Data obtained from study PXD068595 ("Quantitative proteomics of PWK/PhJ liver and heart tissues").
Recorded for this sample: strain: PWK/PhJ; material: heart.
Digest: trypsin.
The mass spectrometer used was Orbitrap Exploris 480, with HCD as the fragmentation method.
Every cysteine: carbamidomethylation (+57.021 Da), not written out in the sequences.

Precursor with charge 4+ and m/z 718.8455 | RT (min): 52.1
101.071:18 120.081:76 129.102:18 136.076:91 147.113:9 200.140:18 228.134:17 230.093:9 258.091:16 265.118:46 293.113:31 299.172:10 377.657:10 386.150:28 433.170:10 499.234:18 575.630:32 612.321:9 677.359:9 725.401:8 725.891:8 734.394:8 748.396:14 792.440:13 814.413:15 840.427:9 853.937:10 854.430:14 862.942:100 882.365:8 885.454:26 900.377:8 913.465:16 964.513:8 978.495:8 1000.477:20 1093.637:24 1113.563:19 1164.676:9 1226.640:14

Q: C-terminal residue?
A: The residue is lysine (K).

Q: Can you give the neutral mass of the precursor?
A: (m/z − 1.00728) × 4 = 2871.353 Da.

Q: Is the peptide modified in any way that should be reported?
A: Nope.

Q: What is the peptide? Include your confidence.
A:
1. YESAYGTQFTPCQLLLDHANNSSKK (99%)

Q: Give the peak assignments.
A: imm. Q = 101.071 | imm. F = 120.081 | y1-H2O = 129.102 | imm. Y = 136.076 | y1 = 147.113 | internal PC = 258.091 | a2 = 265.118 | b2 = 293.113 | internal PCQ = 386.150 | b4-H2O = 433.170 | internal PCQL = 499.234 | y15+++ = 575.630 | internal PCQLL = 612.321 | y6 = 677.359 | y13-H2O++ = 725.401 | y13-NH3++ = 725.891 | y13++ = 734.394 | y7 = 748.396 | y14++ = 814.413 | y15-H2O++ = 853.937 | y15-NH3++ = 854.430 | y15++ = 862.942 | b8-H2O = 882.365 | y8 = 885.454 | b8 = 900.377 | y16++ = 913.465 | y17-NH3++ = 978.495 | y9 = 1000.477 | y10 = 1113.563 | y11 = 1226.640

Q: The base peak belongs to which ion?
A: The ion observed at m/z 862.942 is y15++. It represents the last 15 residues (PCQLLLDHANNSSKK), charge 2+.

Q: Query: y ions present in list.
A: y1, y6, y7, y8, y9, y10, y11, y13, y14, y15 and y16.